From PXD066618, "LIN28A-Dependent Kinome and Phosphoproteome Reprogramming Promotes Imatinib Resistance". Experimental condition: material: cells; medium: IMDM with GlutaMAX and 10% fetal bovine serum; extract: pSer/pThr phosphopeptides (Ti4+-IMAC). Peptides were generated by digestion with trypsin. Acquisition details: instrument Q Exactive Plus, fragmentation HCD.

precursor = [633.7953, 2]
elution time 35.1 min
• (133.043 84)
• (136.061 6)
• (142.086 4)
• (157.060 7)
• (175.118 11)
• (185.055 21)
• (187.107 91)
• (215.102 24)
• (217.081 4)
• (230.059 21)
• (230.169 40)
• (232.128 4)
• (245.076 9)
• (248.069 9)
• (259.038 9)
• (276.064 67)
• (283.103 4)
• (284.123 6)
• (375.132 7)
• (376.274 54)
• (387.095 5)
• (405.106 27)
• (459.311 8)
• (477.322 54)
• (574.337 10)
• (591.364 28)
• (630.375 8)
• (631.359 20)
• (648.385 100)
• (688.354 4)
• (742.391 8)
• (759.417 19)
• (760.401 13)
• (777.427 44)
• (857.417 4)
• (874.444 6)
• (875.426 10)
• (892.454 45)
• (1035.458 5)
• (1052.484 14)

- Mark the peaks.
  376.274 y(1) +K[TMT6plex] | 477.322 y(2) +T | 591.364 y(3) +N | 648.385 y(4) +G | 777.427 y(5) +E | 892.454 y(6) +D | 1052.484 y(7) +C[Carbamidomethyl] | 215.102 b(2) +DV | 375.132 b(3) +C[Carbamidomethyl] | 459.311 y(2)-H2O | 574.337 y(3)-NH3 | 630.375 y(4)-H2O | 631.359 y(4)-NH3 | 759.417 y(5)-H2O | 760.401 y(5)-NH3 | 874.444 y(6)-H2O | 875.426 y(6)-NH3 | 1035.458 y(7)-NH3 | 187.107 a(2) | 217.081 internal DE-CO | 245.076 internal DE | 248.069 internal C[Carbamidomethyl]D-CO | 276.064 internal C[Carbamidomethyl]D | 387.095 internal C[Carbamidomethyl]DE-H2O | 405.106 internal C[Carbamidomethyl]DE | 133.043 imm. C(cam) | 230.169 tag ion

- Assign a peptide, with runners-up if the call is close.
  DVC[Carbamidomethyl]DEGNTK[TMT6plex] (confident, 99%)

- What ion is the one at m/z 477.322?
  Peak m/z 477.322 -> y(2): the last 2 residues (TK), charge 1+.

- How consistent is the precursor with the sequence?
  Theoretical m/z 633.7953; mass error 0.0 ppm.

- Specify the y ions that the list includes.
  y1, y2, y3, y4, y5, y6 and y7.

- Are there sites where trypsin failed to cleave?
  There are none.